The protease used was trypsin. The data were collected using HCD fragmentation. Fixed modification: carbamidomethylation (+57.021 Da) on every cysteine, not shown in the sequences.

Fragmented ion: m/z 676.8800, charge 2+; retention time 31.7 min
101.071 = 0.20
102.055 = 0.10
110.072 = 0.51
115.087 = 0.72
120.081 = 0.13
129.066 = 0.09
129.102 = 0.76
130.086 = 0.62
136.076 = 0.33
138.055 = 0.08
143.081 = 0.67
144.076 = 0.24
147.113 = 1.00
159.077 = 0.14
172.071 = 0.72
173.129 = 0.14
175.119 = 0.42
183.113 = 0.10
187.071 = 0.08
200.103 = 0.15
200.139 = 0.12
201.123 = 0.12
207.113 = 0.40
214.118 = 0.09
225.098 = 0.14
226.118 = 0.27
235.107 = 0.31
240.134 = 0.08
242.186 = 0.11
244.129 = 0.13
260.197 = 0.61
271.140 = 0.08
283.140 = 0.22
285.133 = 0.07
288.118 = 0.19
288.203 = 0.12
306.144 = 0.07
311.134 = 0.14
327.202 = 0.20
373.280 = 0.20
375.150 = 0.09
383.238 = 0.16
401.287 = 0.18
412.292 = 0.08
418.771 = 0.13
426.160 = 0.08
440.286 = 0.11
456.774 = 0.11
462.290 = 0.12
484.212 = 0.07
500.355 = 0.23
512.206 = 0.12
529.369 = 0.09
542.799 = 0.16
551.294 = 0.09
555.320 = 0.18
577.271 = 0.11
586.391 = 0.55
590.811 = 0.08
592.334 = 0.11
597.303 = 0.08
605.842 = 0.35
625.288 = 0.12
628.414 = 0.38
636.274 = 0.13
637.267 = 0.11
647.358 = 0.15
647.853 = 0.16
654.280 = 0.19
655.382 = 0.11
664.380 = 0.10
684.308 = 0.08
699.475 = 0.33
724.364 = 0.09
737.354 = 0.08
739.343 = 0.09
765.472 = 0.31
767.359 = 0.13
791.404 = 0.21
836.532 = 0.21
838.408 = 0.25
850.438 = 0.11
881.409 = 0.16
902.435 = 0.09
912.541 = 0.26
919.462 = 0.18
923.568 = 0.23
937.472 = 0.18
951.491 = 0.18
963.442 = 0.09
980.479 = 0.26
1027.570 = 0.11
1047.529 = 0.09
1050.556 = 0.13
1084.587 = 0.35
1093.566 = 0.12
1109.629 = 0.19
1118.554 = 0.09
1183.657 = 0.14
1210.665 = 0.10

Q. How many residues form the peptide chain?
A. Length: 13 residues.

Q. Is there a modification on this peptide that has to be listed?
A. Yes; carbamylation on the N-terminus.

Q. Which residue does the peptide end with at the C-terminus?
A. Residue: lysine (K).

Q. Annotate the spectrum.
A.
y1: 147.113
y1-H2O: 129.102
a1: 115.087
b1: 143.081
y1-NH3: 130.086
y2: 260.197
y6: 586.391
immonium H: 110.072
y12^2+: 605.842
y7: 699.475
b2-H2O: 226.118
b10: 980.479
y9: 923.568
b3-H2O: 283.140
y8: 836.532
y3: 373.280
IGGV internal: 327.202
TGE internal: 288.118
y11: 1109.629
b6: 654.280
y11^2+: 555.320
b9: 881.409
TG internal: 159.077
SH internal: 225.098
b2: 244.129
y8^2+: 418.771
b6-H2O: 636.274
b11: 1093.566
y9^2+: 462.290
y2-H2O: 242.186
immonium E: 102.055
TGES internal: 375.150
GGV internal: 214.118
y5: 529.369
GE internal: 187.071

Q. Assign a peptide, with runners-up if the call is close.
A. [+43.0058]-VTGESHIGGVLLK [secure]

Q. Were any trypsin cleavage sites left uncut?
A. The peptide contains none.

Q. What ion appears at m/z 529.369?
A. Ion y5 is the peak at m/z 529.369: the last 5 residues (GVLLK), charge 1+.

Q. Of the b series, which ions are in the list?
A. b1, b2, b6, b9, b10 and b11.